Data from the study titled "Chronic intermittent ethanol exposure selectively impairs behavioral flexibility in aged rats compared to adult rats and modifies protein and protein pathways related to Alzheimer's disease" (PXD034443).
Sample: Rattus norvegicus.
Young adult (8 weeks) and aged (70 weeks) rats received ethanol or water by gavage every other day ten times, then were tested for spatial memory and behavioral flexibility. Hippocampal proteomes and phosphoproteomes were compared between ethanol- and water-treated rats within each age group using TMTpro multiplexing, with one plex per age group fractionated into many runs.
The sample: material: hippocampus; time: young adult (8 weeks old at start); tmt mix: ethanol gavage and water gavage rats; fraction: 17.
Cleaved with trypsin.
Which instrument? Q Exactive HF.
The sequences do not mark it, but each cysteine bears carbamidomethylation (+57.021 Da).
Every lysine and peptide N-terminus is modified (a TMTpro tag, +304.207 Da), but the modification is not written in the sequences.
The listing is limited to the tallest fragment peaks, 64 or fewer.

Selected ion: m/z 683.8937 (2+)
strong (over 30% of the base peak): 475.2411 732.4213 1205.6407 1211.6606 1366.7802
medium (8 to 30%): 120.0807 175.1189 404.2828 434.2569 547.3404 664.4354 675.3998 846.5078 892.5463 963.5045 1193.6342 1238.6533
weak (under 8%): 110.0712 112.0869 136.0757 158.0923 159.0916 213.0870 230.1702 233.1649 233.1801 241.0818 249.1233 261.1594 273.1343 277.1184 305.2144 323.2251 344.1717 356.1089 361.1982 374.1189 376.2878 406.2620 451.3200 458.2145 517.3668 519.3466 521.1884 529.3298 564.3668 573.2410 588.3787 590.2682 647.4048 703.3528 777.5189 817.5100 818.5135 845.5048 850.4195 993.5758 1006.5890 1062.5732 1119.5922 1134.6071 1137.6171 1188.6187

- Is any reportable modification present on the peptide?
  No, there is none to report.

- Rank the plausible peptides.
  1. VLFIDNWR | secure, 99%

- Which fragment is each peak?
  112.0869 immonium R-NH3; 120.0807 immonium F; 158.0923 y1-NH3; 159.0916 immonium W; 175.1189 y1; 305.2144 intact tag; 344.1717 y2-NH3; 361.1982 y2; 376.2878 a1; 404.2828 b1; 458.2145 y3-NH3; 475.2411 y3; 517.3668 b2; 573.2410 y4-NH3; 590.2682 y4; 664.4354 b3; 703.3528 y5; 777.5189 b4; 850.4195 y6; 892.5463 b5; 963.5045 y7; 1006.5890 b6; 1366.7802 precursor

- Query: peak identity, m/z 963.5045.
  Assignment for m/z 963.5045: y7, i.e. the last 7 residues (LFIDNWR), charge 1+.

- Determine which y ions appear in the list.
  y1, y2, y3, y4, y5, y6 and y7.

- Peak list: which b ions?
  b1, b2, b3, b4, b5 and b6.